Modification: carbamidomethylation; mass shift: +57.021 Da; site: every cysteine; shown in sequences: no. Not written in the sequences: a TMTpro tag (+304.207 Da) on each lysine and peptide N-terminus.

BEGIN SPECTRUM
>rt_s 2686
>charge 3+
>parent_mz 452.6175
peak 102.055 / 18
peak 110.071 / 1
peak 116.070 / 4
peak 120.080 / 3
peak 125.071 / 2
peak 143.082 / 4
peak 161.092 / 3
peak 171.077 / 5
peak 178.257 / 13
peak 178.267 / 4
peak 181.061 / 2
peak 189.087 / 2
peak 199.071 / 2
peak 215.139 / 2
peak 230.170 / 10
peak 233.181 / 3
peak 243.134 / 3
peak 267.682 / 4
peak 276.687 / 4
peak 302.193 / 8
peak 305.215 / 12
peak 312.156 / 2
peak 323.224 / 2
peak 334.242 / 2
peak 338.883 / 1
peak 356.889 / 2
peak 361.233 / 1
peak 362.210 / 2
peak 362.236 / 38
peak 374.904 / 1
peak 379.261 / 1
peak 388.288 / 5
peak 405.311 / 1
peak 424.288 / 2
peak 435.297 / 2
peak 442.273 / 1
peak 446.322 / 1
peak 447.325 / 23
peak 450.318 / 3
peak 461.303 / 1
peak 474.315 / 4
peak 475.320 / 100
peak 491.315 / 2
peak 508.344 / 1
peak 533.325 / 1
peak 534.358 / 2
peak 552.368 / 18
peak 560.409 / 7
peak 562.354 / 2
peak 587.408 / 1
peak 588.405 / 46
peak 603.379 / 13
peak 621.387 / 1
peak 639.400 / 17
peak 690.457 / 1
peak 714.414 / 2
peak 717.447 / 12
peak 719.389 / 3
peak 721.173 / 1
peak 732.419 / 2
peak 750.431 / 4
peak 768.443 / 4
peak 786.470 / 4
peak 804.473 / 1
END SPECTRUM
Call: GILESTK
Probability correct: 0.95
Modifications: only the fixed ones; Calculated mass: 1354.8317 Da; Precursor error: -0.8 ppm; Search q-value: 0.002; Source protein: ATP-dependent (S)-NAD(P)H-hydrate dehydratase (Naxd, Q9CZ42); Taxon: Mus musculus; Neutral mass: 1354.831 Da
Fragment ions:
| m/z | ion |
|---|---|
| 552.368 | y2 |
| 276.687 | y2^2 |
| 639.400 | y3 |
| 768.443 | y4 |
| 362.236 | b1 |
| 475.320 | b2 |
| 588.405 | b3 |
| 717.447 | b4 |
| 804.473 | b5 |
| 534.358 | y2-18 |
| 267.682 | y2-18^2 |
| 621.387 | y3-18 |
| 750.431 | y4-18 |
| 786.470 | b5-18 |
| 334.242 | a1 |
| 447.325 | a2 |
| 560.409 | a3 |
| 161.092 | ST-28 internal |
| 171.077 | ST-18 internal |
| 189.087 | ST internal |
| 215.139 | LE-28 internal |
| 243.134 | LE internal |
| 102.055 | imm. E |
| 305.215 | whole tag |

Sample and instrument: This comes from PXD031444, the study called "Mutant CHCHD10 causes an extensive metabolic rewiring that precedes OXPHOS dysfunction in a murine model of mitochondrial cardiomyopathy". Source species: Mus musculus. Recorded for this sample: material: heart. Enzyme: trypsin. Instrument: Orbitrap Fusion Lumos (fragmentation by HCD).